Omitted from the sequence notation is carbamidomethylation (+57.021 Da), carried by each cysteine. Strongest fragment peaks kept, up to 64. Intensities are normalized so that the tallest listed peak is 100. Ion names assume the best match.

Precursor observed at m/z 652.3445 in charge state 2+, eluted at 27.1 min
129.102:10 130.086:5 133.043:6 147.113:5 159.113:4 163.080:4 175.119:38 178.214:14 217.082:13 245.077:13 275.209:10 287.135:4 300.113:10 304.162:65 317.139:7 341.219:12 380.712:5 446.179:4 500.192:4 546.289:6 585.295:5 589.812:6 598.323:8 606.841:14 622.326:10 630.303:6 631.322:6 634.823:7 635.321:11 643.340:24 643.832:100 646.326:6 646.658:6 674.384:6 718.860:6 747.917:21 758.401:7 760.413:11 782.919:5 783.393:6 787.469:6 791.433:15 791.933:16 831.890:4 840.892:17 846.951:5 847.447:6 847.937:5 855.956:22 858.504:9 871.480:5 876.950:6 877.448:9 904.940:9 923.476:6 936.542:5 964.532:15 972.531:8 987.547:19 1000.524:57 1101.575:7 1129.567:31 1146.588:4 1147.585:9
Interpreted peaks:
ion	m/z
y1	175.12
y2	304.16
y4	546.29
y5	674.38
y6	787.47
y7	858.50
y8	987.55
b2	317.14
b3	446.18
b5	630.30
b6	758.40
b7	871.48
b8	1000.52
b9	1129.57
y2-NH3	287.14
b2-NH3	300.11
b4-NH3	500.19
a1	133.04
a8	972.53
a9	1101.58
precursor-H2O++	643.34
precursor-NH3++	643.83
Shortlist:
- CREALKLEER, probability 99%
Error: +2.3 ppm; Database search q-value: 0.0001; Source protein: Complement C3 (C3, I2CT48); Residues: 1590-1599; Precursor neutral mass: 1302.674 Da; Order not shown by the fragments: C1-R2

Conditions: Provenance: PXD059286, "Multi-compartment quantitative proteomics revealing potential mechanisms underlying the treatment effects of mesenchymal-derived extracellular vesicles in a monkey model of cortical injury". Source species: Macaca mulatta. The protease here was trypsin. Instrument: Orbitrap Fusion Lumos; fragmentation: HCD.